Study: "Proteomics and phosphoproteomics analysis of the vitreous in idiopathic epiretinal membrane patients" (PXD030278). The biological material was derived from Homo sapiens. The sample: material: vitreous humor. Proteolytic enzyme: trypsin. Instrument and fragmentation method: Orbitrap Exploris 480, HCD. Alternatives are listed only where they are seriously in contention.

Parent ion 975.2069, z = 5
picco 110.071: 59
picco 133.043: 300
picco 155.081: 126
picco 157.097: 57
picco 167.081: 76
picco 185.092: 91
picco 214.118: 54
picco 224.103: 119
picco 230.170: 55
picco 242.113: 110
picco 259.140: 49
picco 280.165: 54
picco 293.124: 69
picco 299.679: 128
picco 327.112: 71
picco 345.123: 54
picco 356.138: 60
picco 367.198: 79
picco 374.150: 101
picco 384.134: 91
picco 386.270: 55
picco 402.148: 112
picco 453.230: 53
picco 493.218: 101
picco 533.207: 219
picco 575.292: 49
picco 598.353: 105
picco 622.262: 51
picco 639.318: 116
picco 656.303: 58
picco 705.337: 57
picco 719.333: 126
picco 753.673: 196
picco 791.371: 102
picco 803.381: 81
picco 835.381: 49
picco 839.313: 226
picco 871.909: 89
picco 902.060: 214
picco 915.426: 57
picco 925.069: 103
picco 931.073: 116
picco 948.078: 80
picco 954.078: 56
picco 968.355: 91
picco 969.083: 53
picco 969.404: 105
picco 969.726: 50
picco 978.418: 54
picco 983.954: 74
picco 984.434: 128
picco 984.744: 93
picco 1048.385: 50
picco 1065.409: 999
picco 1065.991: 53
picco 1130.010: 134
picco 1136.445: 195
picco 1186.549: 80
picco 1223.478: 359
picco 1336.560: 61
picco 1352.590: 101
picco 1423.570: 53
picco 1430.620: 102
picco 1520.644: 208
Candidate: [TMT6plex]-RPDFC[Carbamidomethyl]PFQC[Carbamidomethyl]PAHSHYELC[Carbamidomethyl]GDSC[Carbamidomethyl]PGSC[Carbamidomethyl]PSLSAPEGC[Carbamidomethyl]ESAC[Carbamidomethyl]R [0.99]
PTMs: a TMT 6/10/11-plex tag on the N-terminus, carbamidomethylation on C5, carbamidomethylation on C9, carbamidomethylation on C18, carbamidomethylation on C22, carbamidomethylation on C26, carbamidomethylation on C35 and carbamidomethylation on C39 | Chemical formula: C197[13C]4H300N59[15N]O68S7 | Calculated mass: 4871.0011 Da | Error: -0.6 ppm | Explained intensity: 78% | Backbone bonds with an ion: 23 of 39 | Protein match: IgGFc-binding protein (FCGBP, Q9Y6R7) | Taxon: Homo sapiens | Order not shown by the fragments: P2-D3, F4-C5, P6-F7, P10-A11, Y15-E16, C18-D20, C22-C26, P27-S28, G34-C35, S37-R40
Explained peaks: 1065.409 y9 | 1223.478 y11 | 133.043 immonium C(cam) | 839.313 y7 | 533.207 y9(2+) | 902.060 b20(3+) | 1520.644 y14 | 753.673 b16(3+) | 1136.445 y10 | 1130.010 b16(2+) | 299.679 b3(2+) | 155.081 internal-PG | 719.333 b9(2+) | 224.103 internal-PGS-H2O | 639.318 b8(2+) | 931.073 b21(3+) | 402.148 internal-SC[Carbamidomethyl]PG | 242.113 internal-PGS | 598.353 b3 | 791.371 b17(3+) | 493.218 y4 | 1352.590 b20(2+) | 968.355 y8 | 185.092 internal-PS | 871.909 b12(2+) | 803.381 b11(2+) | 1186.549 b17(2+) | 167.081 internal-PS-H2O | 983.954 b14(2+) | 327.112 internal-SC[Carbamidomethyl]P-H2O | 1336.560 y12 | 110.071 immonium H | 656.303 b14(3+) | 157.097 internal-PS-CO | 915.426 b13(2+) | 230.170 whole tag | 386.270 b1 | 345.123 internal-SC[Carbamidomethyl]P | 453.230 b5(2+) | 622.262 y5 | 1048.385 y9-NH3 | 575.292 b7(2+)